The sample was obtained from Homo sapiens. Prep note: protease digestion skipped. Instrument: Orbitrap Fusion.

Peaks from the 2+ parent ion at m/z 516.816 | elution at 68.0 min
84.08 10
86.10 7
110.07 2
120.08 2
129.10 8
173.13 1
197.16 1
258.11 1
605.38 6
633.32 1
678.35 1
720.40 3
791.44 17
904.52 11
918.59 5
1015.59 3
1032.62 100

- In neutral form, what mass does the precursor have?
  It is 1031.617 Da, since (m/z − 1.00728) × 2 gives that value.

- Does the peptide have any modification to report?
  No modification to report.

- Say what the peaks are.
  - 605.38: y5
- 720.40: y6
- 791.44: y7
- 904.52: y8
- 1032.62: prec
- 258.11: internal ADA
- 86.10: immonium L/I
- 120.08: immonium F

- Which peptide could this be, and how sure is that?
    KLADAVRFL - 0.99

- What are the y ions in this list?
  y5, y6, y7 and y8.

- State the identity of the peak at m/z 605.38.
  Assignment for m/z 605.38: y5, i.e. the last 5 residues (AVRFL), charge 1+.